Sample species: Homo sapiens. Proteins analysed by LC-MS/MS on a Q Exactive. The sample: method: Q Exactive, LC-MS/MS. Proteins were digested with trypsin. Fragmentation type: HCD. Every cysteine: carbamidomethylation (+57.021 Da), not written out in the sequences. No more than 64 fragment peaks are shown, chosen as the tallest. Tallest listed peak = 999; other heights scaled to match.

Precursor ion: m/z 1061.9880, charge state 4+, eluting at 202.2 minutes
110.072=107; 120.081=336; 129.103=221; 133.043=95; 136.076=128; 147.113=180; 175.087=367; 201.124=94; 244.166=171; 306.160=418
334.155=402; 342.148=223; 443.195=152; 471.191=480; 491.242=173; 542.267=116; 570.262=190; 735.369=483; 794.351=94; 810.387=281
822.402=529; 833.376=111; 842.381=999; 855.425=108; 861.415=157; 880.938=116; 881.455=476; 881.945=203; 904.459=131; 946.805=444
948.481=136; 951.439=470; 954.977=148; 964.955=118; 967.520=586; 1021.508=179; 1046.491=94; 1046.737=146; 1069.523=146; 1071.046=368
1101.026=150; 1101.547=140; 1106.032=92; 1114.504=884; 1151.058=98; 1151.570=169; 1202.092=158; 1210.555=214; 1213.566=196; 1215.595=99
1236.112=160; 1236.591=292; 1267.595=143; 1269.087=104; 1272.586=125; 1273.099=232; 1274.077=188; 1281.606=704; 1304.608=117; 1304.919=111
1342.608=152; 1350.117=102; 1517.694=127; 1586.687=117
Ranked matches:
#1 FWPTIARIDDIYGDQHLVCTCPPM[Oxidation]EVYESPFSEQK [probable]
Share of listed intensity explained: 60%; Backbone bonds with an ion: 16 of 34; From protein: Glycine dehydrogenase (decarboxylating), mitochondrial (GLDC, P23378); Neutral mass: 4243.923 Da; Stretches of unproven order: F1-W2, P3-D10, I11-H16, T20-C21, P23-M24, P30-F31, S32-Q34
Peak annotations: y(14)(2+) at 842.381; y(9) at 1114.504; b(21)(2+) at 1281.606; y(7) at 822.402; y(6) at 735.369; PPM[Oxidation]E internal at 471.191; y(8) at 951.439; a(2) at 306.160; b(2) at 334.155; b(18)(2+) at 1071.046; F immonium at 120.081; y(14)-64(2+) at 810.387; b(21)-17(2+) at 1273.099; PPM[Oxidation] internal at 342.148; y(1)-18 at 129.103; y(10) at 1213.566; PPM[Oxidation]EV internal at 570.262; y(1) at 147.113; b(17)(2+) at 1021.508; y(4) at 491.242; y(11) at 1342.608; Y immonium at 136.076; b(21)-18(2+) at 1272.586; b(16)(2+) at 964.955; y(33)(3+) at 1304.608; y(13) at 1586.687; y(14)-18(2+) at 833.376; H immonium at 110.072; b(10) at 1215.595; b(19)(2+) at 1151.058; C(cam) immonium at 133.043